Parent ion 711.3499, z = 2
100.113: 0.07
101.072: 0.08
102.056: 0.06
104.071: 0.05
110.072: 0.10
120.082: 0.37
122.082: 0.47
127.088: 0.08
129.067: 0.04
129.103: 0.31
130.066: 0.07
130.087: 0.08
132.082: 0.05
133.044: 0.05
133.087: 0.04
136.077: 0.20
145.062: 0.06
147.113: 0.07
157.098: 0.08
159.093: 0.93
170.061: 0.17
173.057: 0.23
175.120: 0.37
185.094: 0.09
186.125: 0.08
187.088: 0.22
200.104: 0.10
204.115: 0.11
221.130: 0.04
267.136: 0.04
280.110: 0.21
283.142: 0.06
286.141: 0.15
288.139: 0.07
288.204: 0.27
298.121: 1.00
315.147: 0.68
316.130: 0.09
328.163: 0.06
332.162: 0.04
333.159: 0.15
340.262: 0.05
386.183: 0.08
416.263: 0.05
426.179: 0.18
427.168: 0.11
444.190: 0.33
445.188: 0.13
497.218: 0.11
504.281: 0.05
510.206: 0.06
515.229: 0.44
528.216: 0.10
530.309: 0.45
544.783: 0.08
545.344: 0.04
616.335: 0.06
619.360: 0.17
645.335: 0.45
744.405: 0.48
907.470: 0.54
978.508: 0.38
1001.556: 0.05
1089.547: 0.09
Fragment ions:
- imm(Q), 101.072
- a_1, 102.056
- imm(Y), 136.077
- imm(W), 159.093
- y_1, 175.120
- internal QA, 200.104
- a_2, 288.139
- y_2, 288.204
- b_2-H2O, 298.121
- internal WQ, 315.147
- b_2, 316.130
- internal WQA, 386.183
- y_3, 416.263
- b_3-H2O, 426.179
- b_3-NH3, 427.168
- b_3, 444.190
- b_4-H2O, 497.218
- b_4, 515.229
- y_4, 530.309
- y_9-H2O²⁺, 544.783
- y_5, 645.335
- y_6, 744.405
- y_7, 907.470
- y_8, 978.508
- y_9-NH3, 1089.547
Ranking:
#1 (ac)-SWQAYVDNQIR (prob. 99%)
PTMs: acetylation on the N-terminus | Theoretical neutral mass: 1420.6735 Da | Bond coverage: 9 of 10 | Order not shown by the fragments: S1-W2

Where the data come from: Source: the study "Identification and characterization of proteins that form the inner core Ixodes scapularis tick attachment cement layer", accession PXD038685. The study's record names Ixodes scapularis and Oryctolagus cuniculus. The sample: extract: urea protein extract, trypsin digest. Digestion protease: trypsin. Spectrometer: Q Exactive HF.